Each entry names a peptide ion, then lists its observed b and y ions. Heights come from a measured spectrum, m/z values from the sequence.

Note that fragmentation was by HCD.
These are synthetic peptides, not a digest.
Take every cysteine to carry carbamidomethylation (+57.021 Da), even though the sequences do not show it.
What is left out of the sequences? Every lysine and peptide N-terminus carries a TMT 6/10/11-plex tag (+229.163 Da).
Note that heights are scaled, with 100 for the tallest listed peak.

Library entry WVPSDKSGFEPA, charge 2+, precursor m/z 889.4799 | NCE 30
mz:187.108 ab:10 <y2>
mz:416.250 ab:40 <b1>
mz:515.318 ab:54 <b2>
mz:586.347 ab:5 <b6²⁺>
mz:629.863 ab:6 <b7²⁺>
mz:632.325 ab:3 <y10²⁺>
mz:658.374 ab:6 <b8²⁺>
mz:681.859 ab:2 <y11²⁺>
mz:731.908 ab:21 <b9²⁺>
mz:796.430 ab:100 <b10²⁺>
mz:814.430 ab:18 <b5>
mz:844.956 ab:6 <b11²⁺>
mz:964.530 ab:16 <y7>
mz:1079.557 ab:2 <y8>
mz:1166.589 ab:2 <y9>
mz:1263.642 ab:36 <y10>
mz:1362.710 ab:10 <y11>
mz:1462.809 ab:1 <b9>
mz:1591.852 ab:2 <b10>

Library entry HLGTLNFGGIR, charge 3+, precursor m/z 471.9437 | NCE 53
mz:175.119 ab:24 <y1>
mz:184.118 ab:9 <b1²⁺>
mz:240.660 ab:3 <b2²⁺>
mz:269.171 ab:6 <b3²⁺>
mz:288.203 ab:2 <y2>
mz:345.224 ab:5 <y3>
mz:367.229 ab:100 <b1>
mz:402.246 ab:14 <y4>
mz:480.313 ab:12 <b2>
mz:537.335 ab:13 <b3>
mz:549.314 ab:5 <y5>
mz:638.382 ab:3 <b4>
mz:663.357 ab:3 <y6>

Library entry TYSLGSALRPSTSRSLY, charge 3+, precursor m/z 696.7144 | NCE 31
mz:182.081 ab:36 <y1>
mz:295.165 ab:11 <y2>
mz:331.218 ab:31 <b1>
mz:455.735 ab:22 <y8²⁺>
mz:494.281 ab:14 <b2>
mz:533.786 ab:6 <y9²⁺>
mz:581.313 ab:34 <b3>
mz:589.840 ab:100 <b9²⁺>
mz:625.330 ab:8 <y5>
mz:625.846 ab:6 <y11²⁺>
mz:669.362 ab:4 <y12²⁺>
mz:681.883 ab:4 <b11²⁺>
mz:694.397 ab:20 <b4>
mz:726.378 ab:5 <y6>
mz:732.406 ab:9 <b12²⁺>
mz:751.419 ab:20 <b5>
mz:754.415 ab:11 <y14²⁺>
mz:775.922 ab:12 <b13²⁺>
mz:797.931 ab:18 <y15²⁺>
mz:813.410 ab:8 <y7>
mz:838.451 ab:20 <b6>
mz:879.463 ab:26 <y16²⁺>
mz:909.488 ab:25 <b7>
mz:910.463 ab:94 <y8>
mz:1022.572 ab:9 <b8>

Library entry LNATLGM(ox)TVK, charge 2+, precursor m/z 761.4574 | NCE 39
mz:343.254 ab:77 <b1>
mz:376.276 ab:100 <y1>
mz:457.297 ab:58 <b2>
mz:475.344 ab:76 <y2>
mz:528.334 ab:47 <b3>
mz:576.392 ab:32 <y3>
mz:629.382 ab:60 <b4>
mz:723.427 ab:2 <y4>
mz:742.466 ab:33 <b5>
mz:780.449 ab:8 <y5>
mz:799.488 ab:25 <b6>
mz:893.533 ab:3 <y6>
mz:946.523 ab:3 <b7>
mz:994.580 ab:3 <y7>
mz:1047.571 ab:3 <b8>
mz:1065.618 ab:4 <y8>
mz:1146.639 ab:1 <b9>
mz:1179.661 ab:4 <y9>

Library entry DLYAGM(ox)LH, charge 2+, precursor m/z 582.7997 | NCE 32
mz:156.077 ab:100 <y1>
mz:269.161 ab:18 <y2>
mz:345.197 ab:8 <b1>
mz:416.196 ab:1 <y3>
mz:458.281 ab:11 <b2>
mz:473.218 ab:2 <y4>
mz:544.255 ab:2 <y5>
mz:621.345 ab:21 <b3>
mz:692.382 ab:18 <b4>
mz:707.318 ab:1 <y6>
mz:749.403 ab:64 <b5>
mz:820.402 ab:2 <y7>
mz:896.439 ab:52 <b6>
mz:1009.523 ab:24 <b7>